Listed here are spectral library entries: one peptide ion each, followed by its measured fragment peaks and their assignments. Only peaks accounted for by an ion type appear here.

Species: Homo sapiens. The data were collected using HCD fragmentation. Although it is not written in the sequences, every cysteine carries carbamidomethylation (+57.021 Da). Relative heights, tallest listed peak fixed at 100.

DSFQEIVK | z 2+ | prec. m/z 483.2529
120.082	100	imm F
129.103	19	y1-H2O
130.087	21	y1-NH3
147.114	39	y1
175.072	54	a2
203.067	19	b2
243.136	5	internal EI
246.182	26	y2
258.109	11	internal QE
276.136	17	internal FQ
332.126	11	b3-H2O
359.267	13	y3
371.194	11	internal QEI
373.710	8	y6-NH3++
382.222	11	y6++
405.177	18	internal FQE
488.311	36	y4
518.265	9	internal FQEI
598.360	13	y5-H2O
599.343	35	y5-NH3
607.243	5	b5
616.369	55	y5
763.438	59	y6
Match confidence: confident, 99%

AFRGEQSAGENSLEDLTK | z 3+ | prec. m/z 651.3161
101.071	45	imm Q
102.055	75	imm E
120.080	99	imm F
129.102	96	y1-H2O
130.085	51	y1-NH3
147.112	99	y1
159.076	57	internal SA
187.070	70	internal GE
201.122	35	internal SL
248.160	56	y2
361.241	38	y3
379.679	38	b7-H2O++
476.268	44	y4
561.272	42	b5
605.312	91	y5
689.333	47	b6
718.397	92	y6
758.350	42	b7-H2O
776.364	75	b7
805.429	70	y7
819.411	53	a8
847.404	100	b8
904.422	66	b9
919.471	81	y8
1033.471	55	b10
1088.494	38	y10-NH3
1105.531	60	y10
Match confidence: confident, 99%

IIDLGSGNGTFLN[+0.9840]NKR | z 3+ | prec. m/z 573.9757
120.082	33	imm F
175.120	15	y1
199.181	100	a2
201.124	34	internal ID-CO
227.176	32	b2
229.119	20	internal ID
303.215	26	y2
342.204	35	b3
417.259	22	y3
532.286	33	y4
604.809	15	y11++
624.807	21	y12-NH3++
633.318	55	y12++
645.370	22	y5
689.861	29	y13++
738.366	13	y14-H2O++
738.862	23	y14-NH3++
747.373	68	y14++
792.440	26	y6
803.916	15	y15++
804.419	16	y15++ isotope
893.485	13	y7
950.514	19	y8
1121.579	17	y10
1265.629	13	y12
Match confidence: fairly confident, 85%
Close rivals: IIDLGSGNGTFLNN[+0.9840]KR (doubtful, 10%)